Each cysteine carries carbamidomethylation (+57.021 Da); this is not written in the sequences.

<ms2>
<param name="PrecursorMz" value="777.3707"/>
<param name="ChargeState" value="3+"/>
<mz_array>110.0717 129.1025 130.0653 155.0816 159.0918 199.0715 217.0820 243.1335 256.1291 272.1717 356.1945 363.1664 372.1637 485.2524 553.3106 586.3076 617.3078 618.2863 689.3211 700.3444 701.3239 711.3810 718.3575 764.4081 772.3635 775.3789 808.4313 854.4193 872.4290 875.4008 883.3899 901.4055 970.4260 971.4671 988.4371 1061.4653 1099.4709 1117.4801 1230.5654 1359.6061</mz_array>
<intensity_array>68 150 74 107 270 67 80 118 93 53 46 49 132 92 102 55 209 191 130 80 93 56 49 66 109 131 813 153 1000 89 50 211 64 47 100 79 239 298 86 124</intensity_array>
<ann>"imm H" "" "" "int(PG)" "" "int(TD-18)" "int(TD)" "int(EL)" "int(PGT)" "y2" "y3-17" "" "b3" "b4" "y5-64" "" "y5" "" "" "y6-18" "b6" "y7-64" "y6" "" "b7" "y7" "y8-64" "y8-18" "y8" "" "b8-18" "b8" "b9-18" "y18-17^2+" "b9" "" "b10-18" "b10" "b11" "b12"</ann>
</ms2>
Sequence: SFHLTDAESELEVPGTPM[Oxidation]TPR, probability 99%
PTMs: oxidation on M18
Formula: C100H156N26O36S
Calculated monoisotopic mass: 2329.0896 Da
Error: +0.3 ppm
Bonds covered: 14 of 20
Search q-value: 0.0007
Order not fixed by the main ion series: S1-H3, T5-D6, P17-T19, P20-R21

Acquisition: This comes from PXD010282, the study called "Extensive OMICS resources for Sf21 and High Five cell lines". The study's record names Spodoptera frugiperda and Trichoplusia ni. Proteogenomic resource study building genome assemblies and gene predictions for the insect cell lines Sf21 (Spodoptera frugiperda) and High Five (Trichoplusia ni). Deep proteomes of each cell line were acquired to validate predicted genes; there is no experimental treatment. The peptides come from proteins digested with trypsin. Peaks come from MaxQuant's processed lists, in which most multiply charged fragments are given as 1+.